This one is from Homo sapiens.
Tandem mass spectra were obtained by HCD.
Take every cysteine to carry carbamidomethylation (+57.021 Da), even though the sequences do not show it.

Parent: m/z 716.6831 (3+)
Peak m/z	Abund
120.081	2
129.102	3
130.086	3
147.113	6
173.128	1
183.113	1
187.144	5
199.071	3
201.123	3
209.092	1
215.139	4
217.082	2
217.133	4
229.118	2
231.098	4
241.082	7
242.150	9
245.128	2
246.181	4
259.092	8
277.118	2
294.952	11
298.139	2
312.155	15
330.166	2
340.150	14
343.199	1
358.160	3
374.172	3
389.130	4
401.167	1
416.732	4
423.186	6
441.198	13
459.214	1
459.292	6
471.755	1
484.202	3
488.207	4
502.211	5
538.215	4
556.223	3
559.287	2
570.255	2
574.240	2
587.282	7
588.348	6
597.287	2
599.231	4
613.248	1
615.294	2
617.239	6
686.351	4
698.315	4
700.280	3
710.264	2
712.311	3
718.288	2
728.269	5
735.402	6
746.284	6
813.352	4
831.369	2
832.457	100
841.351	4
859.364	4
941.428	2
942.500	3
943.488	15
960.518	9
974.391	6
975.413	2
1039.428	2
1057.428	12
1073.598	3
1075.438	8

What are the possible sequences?
1. EEVTDGDLDTLQPFENVVK 99%

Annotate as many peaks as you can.
F immonium: 120.081
y1-H2O+: 129.102
y1-NH3+: 130.086
y1+: 147.113
y3++: 173.128
int VT-H2O: 183.113
int TL-CO: 187.144
int TD-H2O: 199.071
int VT: 201.123
int TL: 215.139
int TD: 217.082
int PF-CO: 217.133
int EV: 229.118
a2+: 231.098
b2-H2O+: 241.082
int LQ: 242.150
int PF: 245.128
y2+: 246.181
b2+: 259.092
int FE: 277.118
a3+: 330.166
b3-H2O+: 340.150
int TLQ: 343.199
b3+: 358.160
int PFE: 374.172
int TDGD: 389.130
int DGDL: 401.167
y7++: 416.732
b4-H2O+: 441.198
y4+: 459.292
y8-H2O++: 471.755
b5-H2O+: 556.223
b5+: 574.240
int PFENV: 587.282
b6-H2O+: 613.248
int PFENVV: 686.351
a7+: 718.288
b7-H2O+: 728.269
y6+: 735.402
b7+: 746.284
a8+: 831.369
y7+: 832.457
b8-H2O+: 841.351
b8+: 859.364
y8-H2O+: 942.500
y8-NH3+: 943.488
y8+: 960.518
b9+: 974.391
b10-H2O+: 1057.428
y9+: 1073.598
b10+: 1075.438